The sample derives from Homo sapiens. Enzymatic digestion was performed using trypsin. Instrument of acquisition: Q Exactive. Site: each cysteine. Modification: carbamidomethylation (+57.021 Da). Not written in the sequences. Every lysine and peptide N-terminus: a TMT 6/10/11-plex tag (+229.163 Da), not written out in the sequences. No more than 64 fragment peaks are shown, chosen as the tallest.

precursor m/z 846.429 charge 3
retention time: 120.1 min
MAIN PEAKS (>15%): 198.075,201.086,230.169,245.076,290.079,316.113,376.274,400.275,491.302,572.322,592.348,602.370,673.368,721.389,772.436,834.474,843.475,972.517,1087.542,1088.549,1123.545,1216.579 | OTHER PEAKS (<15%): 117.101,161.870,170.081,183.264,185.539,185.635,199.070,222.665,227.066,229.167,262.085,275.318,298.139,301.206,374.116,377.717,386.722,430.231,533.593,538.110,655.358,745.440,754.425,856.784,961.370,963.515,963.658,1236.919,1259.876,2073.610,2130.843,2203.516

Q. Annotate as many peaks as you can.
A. b6 (772.436); b5 (673.368); y1 (376.274); b4 (572.322); cleaved tag (230.169); y4 (721.389); b7 (843.475); y3 (592.348); y2 (491.302); internal-ED (245.076); internal-CE (290.079); b8 (972.517); internal-AED (316.113); b9 isotope (1088.549); b9 (1087.542); b10 (1216.579); y7 (1123.545); y5 (834.474); internal-AE (201.086); b2 (400.275); internal-CE-CO (262.085); b1 (301.206); b6-H2O (754.425); internal-ED-H2O (227.066); b5-H2O (655.358); internal-EDE (374.116); y6 (963.515)

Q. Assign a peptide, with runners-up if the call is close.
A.
1. AVGDTVAEDEVVCEIETDK (99%)

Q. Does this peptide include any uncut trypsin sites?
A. Missed cleavages: none.